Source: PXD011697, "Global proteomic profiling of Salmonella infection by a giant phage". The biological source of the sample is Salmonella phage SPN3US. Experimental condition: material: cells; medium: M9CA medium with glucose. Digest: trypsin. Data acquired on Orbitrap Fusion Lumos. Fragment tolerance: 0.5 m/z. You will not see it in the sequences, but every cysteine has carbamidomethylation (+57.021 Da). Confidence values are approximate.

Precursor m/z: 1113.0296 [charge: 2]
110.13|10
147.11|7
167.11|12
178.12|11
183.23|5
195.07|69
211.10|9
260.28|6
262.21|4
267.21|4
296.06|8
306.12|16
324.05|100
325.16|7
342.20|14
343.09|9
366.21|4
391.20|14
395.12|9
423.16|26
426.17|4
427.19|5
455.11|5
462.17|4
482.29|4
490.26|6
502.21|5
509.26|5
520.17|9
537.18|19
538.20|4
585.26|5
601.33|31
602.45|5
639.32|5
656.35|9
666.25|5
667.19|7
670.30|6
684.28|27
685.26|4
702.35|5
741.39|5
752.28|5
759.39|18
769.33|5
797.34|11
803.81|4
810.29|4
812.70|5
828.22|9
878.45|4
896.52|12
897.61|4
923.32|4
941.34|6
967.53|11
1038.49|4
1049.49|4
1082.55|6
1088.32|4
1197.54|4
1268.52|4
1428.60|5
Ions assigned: 147.11 = y1, 260.28 = y2, 391.20 = y3, 601.33 = y5, 702.35 = y6, 759.39 = y7, 896.52 = y8, 967.53 = y9, 1082.55 = y10, 1197.54 = y11, 1268.52 = y12, 1428.60 = y13, 195.07 = b2, 324.05 = b3, 423.16 = b4, 537.18 = b5, 684.28 = b6, 797.34 = b7, 741.39 = y7-H2O, 878.45 = y8-H2O, 306.12 = b3-H2O, 520.17 = b5-NH3, 666.25 = b6-H2O, 667.19 = b6-NH3, 167.11 = a2, 296.06 = a3, 395.12 = a4, 509.26 = a5, 769.33 = a7, 656.35 = a6 or b12-H2O++, 110.13 = imm H, 538.20 = b5 isotope, 602.45 = y5 isotope, 897.61 = y8 isotope
ID: GHEVNFICADDAHGTPIMLK, probability 99%
Modified residues: only the fixed ones
Precursor error: +1.9 ppm
Intensity explained: 74%
Cleavages seen: 17 of 19
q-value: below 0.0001
Measured neutral mass: 2224.045 Da
Residues whose order the peaks leave open: G1-H2, P16-I17